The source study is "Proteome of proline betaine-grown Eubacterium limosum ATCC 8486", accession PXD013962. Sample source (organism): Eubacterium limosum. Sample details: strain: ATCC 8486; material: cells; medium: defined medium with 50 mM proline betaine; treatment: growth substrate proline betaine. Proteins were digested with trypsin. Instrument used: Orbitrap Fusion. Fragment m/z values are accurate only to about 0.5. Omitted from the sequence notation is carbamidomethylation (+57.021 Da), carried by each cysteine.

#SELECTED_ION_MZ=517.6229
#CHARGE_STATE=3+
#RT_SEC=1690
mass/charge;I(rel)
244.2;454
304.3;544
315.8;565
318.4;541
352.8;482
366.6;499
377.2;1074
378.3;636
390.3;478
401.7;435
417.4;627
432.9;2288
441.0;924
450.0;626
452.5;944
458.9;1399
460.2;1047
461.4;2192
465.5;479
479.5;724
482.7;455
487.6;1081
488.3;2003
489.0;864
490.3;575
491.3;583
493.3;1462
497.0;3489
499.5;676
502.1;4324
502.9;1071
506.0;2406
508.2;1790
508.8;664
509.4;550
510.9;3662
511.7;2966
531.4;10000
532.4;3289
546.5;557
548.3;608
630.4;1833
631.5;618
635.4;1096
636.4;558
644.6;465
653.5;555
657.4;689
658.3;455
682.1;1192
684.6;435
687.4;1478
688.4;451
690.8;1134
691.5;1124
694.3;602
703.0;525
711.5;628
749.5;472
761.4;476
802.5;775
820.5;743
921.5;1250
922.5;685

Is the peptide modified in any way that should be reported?
Nope.

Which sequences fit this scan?
1. GILHTINDGVADVVK, 0.99

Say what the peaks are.
y8^2	401.7
b8^2	432.9
b9-H2O^2	452.5
y9^2	458.9
y4	460.2
b9^2	461.4
b10-H2O^2	502.1
b10^2	510.9
y5	531.4
y5+i	532.4
b11^2	546.5
y6	630.4
y6+i	631.5
b6	635.4
b6+i	636.4
b13^2	653.5
y13-H2O^2	682.1
y7	687.4
y7+i	688.4
y13^2	690.8
b14^2	703.0
b7	749.5
y8	802.5
b9	921.5
b9+i	922.5

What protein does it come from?
23S rRNA (Uracil-5-)-methyltransferase RumA (B2M23_02860, A0AAC9W249), residues 245 to 259; it is shared, with other genes numbering 2.

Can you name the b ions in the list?
b6, b7, b8, b9, b10, b11, b13 and b14.